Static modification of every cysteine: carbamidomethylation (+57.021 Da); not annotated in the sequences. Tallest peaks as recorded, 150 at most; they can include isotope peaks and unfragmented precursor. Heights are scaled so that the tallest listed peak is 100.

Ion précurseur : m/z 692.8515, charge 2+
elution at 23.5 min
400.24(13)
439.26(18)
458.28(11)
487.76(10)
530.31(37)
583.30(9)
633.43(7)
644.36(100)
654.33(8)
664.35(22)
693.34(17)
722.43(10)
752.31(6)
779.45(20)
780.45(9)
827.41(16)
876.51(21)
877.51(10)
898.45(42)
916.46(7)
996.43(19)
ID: VELS[Phospho]PGPPKPAGR, probable
Elemental formula: C58H98N17O20P; Calculated mass: 1383.6912 Da; Bond coverage: 4 of 12; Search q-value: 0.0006; Protein: Pseudouridylate synthase RPUSD2 (RPUSD2, Q8IZ73); Species: Homo sapiens; Precursor neutral mass: 1383.688 Da; Residues the ladder does not order: V1-S4, P7-K9, P10-R13
Peaks accounted for: y4+ = 400.24, y7+ = 722.43, y8+ = 779.45, y9+ = 876.51, y8+ M+1 = 780.45, y9+ M+1 = 877.51

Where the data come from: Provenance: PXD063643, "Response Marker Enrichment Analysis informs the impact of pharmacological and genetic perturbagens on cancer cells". The sample originates from Homo sapiens. The sample: strain: HL-60; material: acute myeloid leukaemia cell line cells; health: acute myeloid leukaemia; extract: phosphopeptide enrichment (TiO2). Enzymatic digestion was performed using trypsin. Measured on Q Exactive.